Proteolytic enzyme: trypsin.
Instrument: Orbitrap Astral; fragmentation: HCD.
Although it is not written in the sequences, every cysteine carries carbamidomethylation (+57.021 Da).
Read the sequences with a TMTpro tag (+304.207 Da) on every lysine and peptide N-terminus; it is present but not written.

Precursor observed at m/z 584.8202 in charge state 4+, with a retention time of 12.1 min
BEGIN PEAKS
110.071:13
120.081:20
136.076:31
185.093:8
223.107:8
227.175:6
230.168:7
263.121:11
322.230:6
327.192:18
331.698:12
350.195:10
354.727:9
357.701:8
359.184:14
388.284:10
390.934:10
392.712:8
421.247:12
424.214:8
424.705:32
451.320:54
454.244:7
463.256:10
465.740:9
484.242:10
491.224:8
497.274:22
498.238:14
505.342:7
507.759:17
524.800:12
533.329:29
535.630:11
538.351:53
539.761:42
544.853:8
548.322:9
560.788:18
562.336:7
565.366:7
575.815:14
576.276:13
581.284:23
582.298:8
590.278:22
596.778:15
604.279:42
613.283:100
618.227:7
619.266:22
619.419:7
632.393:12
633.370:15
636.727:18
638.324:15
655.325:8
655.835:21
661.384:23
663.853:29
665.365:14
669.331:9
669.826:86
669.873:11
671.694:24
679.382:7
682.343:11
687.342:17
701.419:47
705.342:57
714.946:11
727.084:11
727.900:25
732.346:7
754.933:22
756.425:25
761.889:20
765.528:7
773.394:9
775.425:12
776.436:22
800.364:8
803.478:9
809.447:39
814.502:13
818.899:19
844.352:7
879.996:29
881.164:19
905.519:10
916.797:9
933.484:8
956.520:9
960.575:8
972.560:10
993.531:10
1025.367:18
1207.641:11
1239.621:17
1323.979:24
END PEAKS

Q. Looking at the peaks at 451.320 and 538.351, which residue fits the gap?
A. The observed gap, 87.031, agrees with the residue mass of serine (S), 87.032.

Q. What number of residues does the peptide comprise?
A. It contains 15 residues.

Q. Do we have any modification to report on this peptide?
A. Yes (oxidation on M3).

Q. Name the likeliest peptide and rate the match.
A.
  AHM[Oxidation]GMFTELAILYSK (90%)
  AHMGM[Oxidation]FTELAILYSK (5%)
The site of the modification is ambiguous.

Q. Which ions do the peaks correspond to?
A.
* 110.071 = Imm-H
* 120.081 = Imm-F
* 136.076 = Imm-Y
* 359.184 = b4++
* 424.705 = b5++
* 451.320 = y1
* 498.238 = b6++
* 538.351 = y2
* 539.761 = b7-H2O++
* 604.279 = b8-H2O++
* 613.283 = b8++
* 669.826 = b9++
* 701.419 = y3
* 705.342 = b10++
* 761.889 = b11++
* 814.502 = y4

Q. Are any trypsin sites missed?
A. The peptide contains none.

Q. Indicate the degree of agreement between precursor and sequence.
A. We calculate m/z 584.8214, so the error is -2.1 ppm.

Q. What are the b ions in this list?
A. b4, b5, b6, b8, b9, b10 and b11.

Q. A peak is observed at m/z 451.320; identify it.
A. m/z 451.320 is labelled y1, which refers to the last residue (K), charge 1+.